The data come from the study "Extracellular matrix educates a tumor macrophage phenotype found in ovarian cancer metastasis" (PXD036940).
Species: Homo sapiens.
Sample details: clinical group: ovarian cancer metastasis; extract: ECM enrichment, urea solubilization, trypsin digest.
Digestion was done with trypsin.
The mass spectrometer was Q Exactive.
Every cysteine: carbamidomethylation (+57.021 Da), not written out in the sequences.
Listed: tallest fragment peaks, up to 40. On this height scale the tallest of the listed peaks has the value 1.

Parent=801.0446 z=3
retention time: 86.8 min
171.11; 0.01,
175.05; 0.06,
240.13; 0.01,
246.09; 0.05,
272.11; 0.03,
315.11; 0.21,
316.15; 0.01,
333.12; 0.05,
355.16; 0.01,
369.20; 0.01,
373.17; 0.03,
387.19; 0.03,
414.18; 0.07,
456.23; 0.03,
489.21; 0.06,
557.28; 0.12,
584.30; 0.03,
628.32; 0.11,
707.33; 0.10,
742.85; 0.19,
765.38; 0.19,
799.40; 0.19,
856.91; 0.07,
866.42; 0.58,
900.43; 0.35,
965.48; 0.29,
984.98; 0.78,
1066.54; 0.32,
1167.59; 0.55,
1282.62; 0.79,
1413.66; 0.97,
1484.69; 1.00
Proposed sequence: (+43.01)-MASVGLSDIAMDTTVTHATSHGR - 90%
PTMs: carbamylation on the N-terminus; Elemental formula: C97H161N31O36S2; Calculated mass: 2400.1162 Da; Mass error: -1.8 ppm; Intensity explained: 89%; Bond coverage: 19 of 22; Organism: Homo sapiens; Precursor neutral mass: 2400.112 Da
Interpreted peaks: 1484.69 y14 | 1413.66 y13 | 1282.62 y12 | 866.42 y8 | 1167.59 y11 | 900.43 y17++ | 1066.54 y10 | 965.48 y9 | 315.11 b3-H2O | 799.40 y15++ | 742.85 y14++ | 765.38 y7 | 557.28 y5 | 628.32 y6 | 707.33 y13++ | 414.18 b4-H2O | 856.91 y16++ | 489.21 b5 | 175.05 b1 | 333.12 b3 | 246.09 b2 | 456.23 y4 | 373.17 internal GLSD | 584.30 y11++ | 387.19 internal SDIA | 316.15 internal LSD | 369.20 y3 | 171.11 internal GL